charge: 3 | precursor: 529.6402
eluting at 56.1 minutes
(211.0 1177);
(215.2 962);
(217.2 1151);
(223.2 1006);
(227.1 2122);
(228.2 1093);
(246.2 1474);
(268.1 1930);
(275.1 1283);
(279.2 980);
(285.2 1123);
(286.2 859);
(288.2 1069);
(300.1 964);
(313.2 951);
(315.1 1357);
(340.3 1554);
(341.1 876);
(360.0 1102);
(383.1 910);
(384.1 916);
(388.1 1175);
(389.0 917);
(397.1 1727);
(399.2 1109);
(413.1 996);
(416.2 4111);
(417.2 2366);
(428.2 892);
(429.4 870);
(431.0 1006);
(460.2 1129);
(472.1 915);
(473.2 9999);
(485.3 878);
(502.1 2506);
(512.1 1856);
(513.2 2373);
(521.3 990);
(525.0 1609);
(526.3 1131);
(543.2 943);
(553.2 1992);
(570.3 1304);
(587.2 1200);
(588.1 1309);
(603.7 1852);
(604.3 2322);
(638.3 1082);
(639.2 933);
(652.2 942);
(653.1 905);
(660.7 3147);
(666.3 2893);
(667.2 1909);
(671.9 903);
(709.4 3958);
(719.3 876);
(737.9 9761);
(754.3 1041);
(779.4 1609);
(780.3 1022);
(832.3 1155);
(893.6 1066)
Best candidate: IGPLGEQLILHHFL
Confidence: 99%
Competing matches: none close
PTMs: none | Formula: C76H119N19O18 | Theoretical neutral mass: 1585.8980 Da | Residues whose order the peaks leave open: L4-L8, F13-L14
Fragment assignments: 268.1: b_3, 279.2: y_2, 416.2: y_3, 473.2: y_12(3+), 553.2: y_4, 660.7: y_11(2+), 666.3: y_5, 709.4: y_12(2+), 737.9: y_13(2+), 779.4: y_6, 780.3: y_6 isotope

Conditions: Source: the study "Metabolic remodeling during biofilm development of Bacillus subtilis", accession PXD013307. The sample under study is from Bacillus subtilis subsp. subtilis NCIB 3610 = ATCC 6051 = DSM 10. Conditions of this sample: strain: NCIB 3610; material: pellicle biofilm cells; time: 32 h. Digestion protease: trypsin. Peptide fragmentation: HCD. Fragments were measured at unit resolution, so match them within 0.5 m/z.